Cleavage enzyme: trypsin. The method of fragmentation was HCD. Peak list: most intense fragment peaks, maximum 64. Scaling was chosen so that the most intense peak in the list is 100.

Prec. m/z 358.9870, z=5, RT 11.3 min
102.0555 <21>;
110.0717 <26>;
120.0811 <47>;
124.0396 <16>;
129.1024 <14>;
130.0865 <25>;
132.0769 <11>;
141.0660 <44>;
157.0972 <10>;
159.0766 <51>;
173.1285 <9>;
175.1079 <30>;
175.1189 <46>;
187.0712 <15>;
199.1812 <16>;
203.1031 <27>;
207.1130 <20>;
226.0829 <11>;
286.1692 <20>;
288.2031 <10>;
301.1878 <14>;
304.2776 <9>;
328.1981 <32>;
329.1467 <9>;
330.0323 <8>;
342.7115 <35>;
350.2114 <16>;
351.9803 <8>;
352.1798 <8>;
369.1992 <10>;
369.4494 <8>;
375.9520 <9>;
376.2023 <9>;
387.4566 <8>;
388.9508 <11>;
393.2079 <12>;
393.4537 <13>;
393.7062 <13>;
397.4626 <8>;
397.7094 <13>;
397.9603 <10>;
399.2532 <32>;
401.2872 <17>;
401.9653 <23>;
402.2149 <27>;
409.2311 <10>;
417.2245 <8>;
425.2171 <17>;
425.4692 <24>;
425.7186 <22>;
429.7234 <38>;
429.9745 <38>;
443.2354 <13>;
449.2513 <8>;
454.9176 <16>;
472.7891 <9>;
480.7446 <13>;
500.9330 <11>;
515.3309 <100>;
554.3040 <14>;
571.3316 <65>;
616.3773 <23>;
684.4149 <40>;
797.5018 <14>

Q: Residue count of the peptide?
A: The peptide is 16 residues long.

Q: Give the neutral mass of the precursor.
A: Neutral mass = 5 × (m/z − 1.00728) = 1789.899 Da.

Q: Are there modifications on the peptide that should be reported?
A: No modification to report.

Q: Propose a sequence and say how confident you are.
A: GENQHGHSFLINRPGK [0.99]

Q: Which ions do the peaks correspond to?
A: y5 at 571.33 | a2 at 159.08 | F immonium at 120.08 | y6 at 684.41 | y6++ at 342.71 | y7++ at 399.25 | H immonium at 110.07 | y1-NH3 at 130.09 | E immonium at 102.06 | y5++ at 286.17 | y12+++ at 454.92 | b2 at 187.07 | y1-H2O at 129.10 | y7 at 797.50 | y3 at 301.19 | y5-NH3 at 554.30 | y11+++ at 409.23 | y8++ at 472.79

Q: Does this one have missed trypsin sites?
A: There are none.